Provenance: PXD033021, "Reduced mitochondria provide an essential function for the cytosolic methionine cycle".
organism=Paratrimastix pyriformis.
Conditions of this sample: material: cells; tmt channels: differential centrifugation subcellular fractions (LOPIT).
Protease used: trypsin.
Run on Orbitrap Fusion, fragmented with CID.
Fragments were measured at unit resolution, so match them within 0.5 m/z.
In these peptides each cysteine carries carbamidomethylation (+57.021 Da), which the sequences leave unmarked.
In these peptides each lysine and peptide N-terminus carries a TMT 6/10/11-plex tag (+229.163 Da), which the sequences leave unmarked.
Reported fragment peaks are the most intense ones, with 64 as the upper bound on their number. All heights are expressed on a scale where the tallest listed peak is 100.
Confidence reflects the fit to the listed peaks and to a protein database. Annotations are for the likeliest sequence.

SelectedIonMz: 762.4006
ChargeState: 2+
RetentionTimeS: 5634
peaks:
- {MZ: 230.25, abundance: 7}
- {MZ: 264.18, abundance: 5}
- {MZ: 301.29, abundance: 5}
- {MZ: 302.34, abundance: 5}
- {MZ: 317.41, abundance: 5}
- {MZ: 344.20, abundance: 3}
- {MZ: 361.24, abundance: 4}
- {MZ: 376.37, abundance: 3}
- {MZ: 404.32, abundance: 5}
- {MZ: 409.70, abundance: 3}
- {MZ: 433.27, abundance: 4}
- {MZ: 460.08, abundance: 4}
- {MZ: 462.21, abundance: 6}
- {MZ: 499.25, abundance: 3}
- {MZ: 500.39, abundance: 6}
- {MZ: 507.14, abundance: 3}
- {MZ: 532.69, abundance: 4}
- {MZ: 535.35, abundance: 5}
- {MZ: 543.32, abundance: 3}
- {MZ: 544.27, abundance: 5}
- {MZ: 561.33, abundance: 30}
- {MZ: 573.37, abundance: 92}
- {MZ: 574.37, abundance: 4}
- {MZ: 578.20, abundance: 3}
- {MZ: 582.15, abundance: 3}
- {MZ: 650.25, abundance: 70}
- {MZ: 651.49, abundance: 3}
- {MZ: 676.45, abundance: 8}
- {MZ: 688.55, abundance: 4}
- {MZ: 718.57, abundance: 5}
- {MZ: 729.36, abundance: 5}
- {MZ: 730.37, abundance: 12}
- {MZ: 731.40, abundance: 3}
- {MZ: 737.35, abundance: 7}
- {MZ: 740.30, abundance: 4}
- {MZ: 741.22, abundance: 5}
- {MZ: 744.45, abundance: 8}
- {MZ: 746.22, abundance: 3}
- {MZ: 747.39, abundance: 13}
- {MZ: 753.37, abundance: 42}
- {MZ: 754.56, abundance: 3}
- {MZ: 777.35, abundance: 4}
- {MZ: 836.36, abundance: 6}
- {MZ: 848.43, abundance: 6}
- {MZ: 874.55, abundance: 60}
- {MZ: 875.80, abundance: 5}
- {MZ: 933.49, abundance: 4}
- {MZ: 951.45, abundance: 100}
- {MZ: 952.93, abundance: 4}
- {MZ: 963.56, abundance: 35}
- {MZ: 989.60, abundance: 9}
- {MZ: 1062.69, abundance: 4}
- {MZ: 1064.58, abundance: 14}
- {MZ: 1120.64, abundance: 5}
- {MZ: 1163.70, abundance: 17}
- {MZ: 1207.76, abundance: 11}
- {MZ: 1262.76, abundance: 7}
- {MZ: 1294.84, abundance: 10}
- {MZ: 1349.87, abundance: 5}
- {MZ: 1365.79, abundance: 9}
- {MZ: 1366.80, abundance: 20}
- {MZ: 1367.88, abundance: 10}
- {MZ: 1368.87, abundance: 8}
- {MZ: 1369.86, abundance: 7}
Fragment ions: y3-17 at 344.20; y3 at 361.24; a2 at 376.37; b2 at 404.32; b3 at 535.35; y5 at 573.37; y5 13C at 574.37; b4 at 650.25; y6 at 688.55; b5 at 737.35; p-18^2 at 753.37; b6 at 836.36; y8 at 874.55; b7-18 at 933.49; b7 at 951.45; y9 at 989.60; b8 at 1064.58; y10 at 1120.64; b9 at 1163.70; y11 at 1207.76; b10 at 1262.76; b11 at 1349.87
Proposed peptide: SSMDSVDLVVSR
Conf.: 99%
PTMs: only the fixed ones
Formula: C60[13C]4H111N16[15N]O23S
Theoretical neutral mass: 1522.7864 Da
Precursor mass error: +0.2 ppm
Cleavages seen: 11 of 11
Protein: Uncharacterized protein (PAPYR_4337, A0ABQ8UMB5)
Organism: Paratrimastix pyriformis
Observed mass: 1522.787 Da